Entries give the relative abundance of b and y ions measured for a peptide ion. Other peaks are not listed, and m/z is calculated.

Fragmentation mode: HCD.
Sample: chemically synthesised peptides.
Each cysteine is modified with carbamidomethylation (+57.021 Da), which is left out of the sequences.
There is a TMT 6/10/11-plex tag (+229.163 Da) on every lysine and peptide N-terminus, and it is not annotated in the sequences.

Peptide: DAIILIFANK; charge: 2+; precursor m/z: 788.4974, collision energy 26
345.197;230 b1
376.276;190 y1
416.234;330 b2
490.319;330 y2
529.318;819 b3
561.356;430 y3
642.402;779 b4
708.424;999 y4
755.486;849 b5
821.508;669 y5
868.570;769 b6
934.592;639 y6
1015.639;270 b7
1047.676;539 y7
1086.676;180 b8
1160.760;170 y8
1200.719;70 b9
1231.798;140 y9

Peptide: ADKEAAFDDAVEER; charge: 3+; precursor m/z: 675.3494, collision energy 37
175.119;360 y1
301.207;50 b1
304.162;490 y2
387.250;40 b3 2+
416.234;250 b2
433.204;30 y3
451.771;220 b4 2+
487.290;190 b5 2+
522.808;240 b6 2+
532.273;30 y4
596.342;100 b7 2+
603.310;529 y5
653.856;340 b8 2+
711.369;999 b9 2+
718.337;280 y6
746.888;569 b10 2+
796.422;180 b11 2+
804.907;230 y12 2+
833.364;80 y7
860.943;160 b12 2+
862.420;50 y13 2+
902.535;10 b4
925.465;140 b13 2+
973.572;10 b5
980.432;90 y8
1051.469;100 y9
1122.506;100 y10
1251.549;40 y11
1421.731;10 b9

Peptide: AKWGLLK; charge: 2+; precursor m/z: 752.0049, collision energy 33
301.207;220 b1
376.276;999 y1
451.287;50 b4 2+
489.360;330 y2
507.829;130 b5 2+
564.371;180 b6 2+
601.905;370 y6 2+
658.465;589 b2
659.465;599 y4
844.545;270 b3
845.545;509 y5
901.566;180 b4
1014.650;280 b5
1127.734;340 b6
1202.802;140 y6

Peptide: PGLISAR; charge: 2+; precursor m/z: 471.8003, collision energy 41
175.119;999 y1
246.156;110 y2
333.188;120 y3
384.244;320 b2
446.272;100 y4
497.328;849 b3
559.356;40 y5
610.413;340 b4
616.378;160 y6
697.445;250 b5

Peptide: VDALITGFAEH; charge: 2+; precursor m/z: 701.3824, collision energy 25
156.077;999 y1
285.119;250 y2
329.239;80 b1
356.156;240 y3
444.266;130 b2
503.225;40 y4
560.246;100 y5
628.387;140 b4
661.294;120 y6
741.471;280 b5
842.518;150 b6
899.540;190 b7
958.499;80 y9
1046.608;200 b8
1117.646;230 b9
1246.688;579 b10

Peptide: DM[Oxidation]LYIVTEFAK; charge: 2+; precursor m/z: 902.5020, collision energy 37
345.197;927 b1
376.276;999 y1
447.313;666 y2
492.233;333 b2
594.381;724 y3
605.317;275 b3
723.424;463 y4
768.380;463 b4
824.472;999 y5
881.464;319 b5
923.540;840 y6
980.532;174 b6
1036.624;463 y7
1081.580;43 b7
1199.687;319 y8
1210.623;72 b8
1312.771;130 y9
1357.691;29 b9
1428.728;14 b10